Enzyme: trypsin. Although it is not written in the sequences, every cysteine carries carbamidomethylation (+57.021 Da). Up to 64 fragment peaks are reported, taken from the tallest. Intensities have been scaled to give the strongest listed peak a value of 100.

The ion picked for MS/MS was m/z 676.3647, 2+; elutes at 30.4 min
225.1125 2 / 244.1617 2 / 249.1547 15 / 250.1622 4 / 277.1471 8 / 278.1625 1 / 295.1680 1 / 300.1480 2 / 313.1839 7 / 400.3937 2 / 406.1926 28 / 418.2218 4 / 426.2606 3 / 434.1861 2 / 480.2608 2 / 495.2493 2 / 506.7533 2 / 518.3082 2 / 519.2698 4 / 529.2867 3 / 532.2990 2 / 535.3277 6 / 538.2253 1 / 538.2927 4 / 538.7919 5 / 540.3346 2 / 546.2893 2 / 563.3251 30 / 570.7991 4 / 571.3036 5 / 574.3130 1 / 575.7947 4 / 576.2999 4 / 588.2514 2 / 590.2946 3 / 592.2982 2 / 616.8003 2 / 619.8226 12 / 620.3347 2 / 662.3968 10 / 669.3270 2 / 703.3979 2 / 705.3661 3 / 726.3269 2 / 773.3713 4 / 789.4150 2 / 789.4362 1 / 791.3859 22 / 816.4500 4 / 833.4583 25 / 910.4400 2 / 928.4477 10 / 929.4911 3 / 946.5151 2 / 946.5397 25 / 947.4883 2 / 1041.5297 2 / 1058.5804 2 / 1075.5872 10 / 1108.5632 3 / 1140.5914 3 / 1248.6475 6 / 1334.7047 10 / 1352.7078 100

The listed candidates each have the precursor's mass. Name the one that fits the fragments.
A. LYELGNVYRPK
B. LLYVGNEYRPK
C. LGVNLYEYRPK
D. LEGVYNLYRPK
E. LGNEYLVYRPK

Which one? A, LYELGNVYRPK.

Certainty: high, 99%
Matched peaks: 563.3251 is y4; 406.1926 is b3; 833.4583 is y7; 946.5397 is y8; 249.1547 is a2; 619.8226 is y10++; 1075.5872 is y9; 662.3968 is y5; 277.1471 is b2; 538.7919 is y9++ isotope; 538.2927 is y9++; 519.2698 is b4; 576.2999 is b5; 1108.5632 is b9; 529.2867 is y9-H2O++; 546.2893 is y4-NH3; 244.1617 is y2; 789.4150 is b7